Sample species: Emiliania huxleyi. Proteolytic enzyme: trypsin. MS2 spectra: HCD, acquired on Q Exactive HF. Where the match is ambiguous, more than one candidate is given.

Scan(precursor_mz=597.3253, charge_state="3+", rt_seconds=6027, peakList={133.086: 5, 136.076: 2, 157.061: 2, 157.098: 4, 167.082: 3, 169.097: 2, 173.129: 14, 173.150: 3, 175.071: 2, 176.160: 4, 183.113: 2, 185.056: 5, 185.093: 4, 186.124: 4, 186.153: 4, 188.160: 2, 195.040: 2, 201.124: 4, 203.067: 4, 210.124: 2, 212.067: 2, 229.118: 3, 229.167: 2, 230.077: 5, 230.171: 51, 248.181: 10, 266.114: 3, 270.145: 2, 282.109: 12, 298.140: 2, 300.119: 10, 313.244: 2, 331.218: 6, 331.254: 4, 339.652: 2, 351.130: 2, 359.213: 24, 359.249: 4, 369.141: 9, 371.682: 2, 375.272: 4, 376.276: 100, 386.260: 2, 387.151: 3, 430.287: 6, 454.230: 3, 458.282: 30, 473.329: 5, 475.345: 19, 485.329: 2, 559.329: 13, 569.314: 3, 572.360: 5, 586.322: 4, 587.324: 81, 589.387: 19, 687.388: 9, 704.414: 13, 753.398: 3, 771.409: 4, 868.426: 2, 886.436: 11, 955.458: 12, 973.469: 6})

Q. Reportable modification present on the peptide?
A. Yes, list a TMT 6/10/11-plex tag on the N-terminus and a TMT 6/10/11-plex tag on K12.

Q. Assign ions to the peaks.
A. 376.28 y1 +K[+229.1629]; 475.35 y2 +V; 589.39 y3 +N; 704.41 y4 +D; 359.21 b1 +[+229.1629]-E; 458.28 b2 +V; 587.32 b3 +E; 771.41 b5 +PS; 886.44 b6 +D; 973.47 b7 +S; 359.25 y1-NH3; 572.36 y3-NH3; 687.39 y4-NH3; 569.31 b3-H2O; 753.40 b5-H2O; 868.43 b6-H2O; 955.46 b7-H2O; 331.22 a1; 430.29 a2; 559.33 a3; 157.10 internal-PS-CO; 167.08 internal-PS-H2O; 173.13 internal-SI-CO; 175.07 internal-SD-CO; 183.11 internal-SI-H2O; 185.06 internal-SD-H2O; 185.09 internal-PS; 201.12 internal-SI; 203.07 internal-SD; 229.12 internal-VE; 230.08 internal-DN; 282.11 internal-PSD-H2O; 300.12 internal-PSD; 387.15 internal-PSDS; 230.17 cleaved tag

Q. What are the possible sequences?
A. [+229.1629]-EVEPSDSIDNVK[+229.1629]
Certainty: 0.99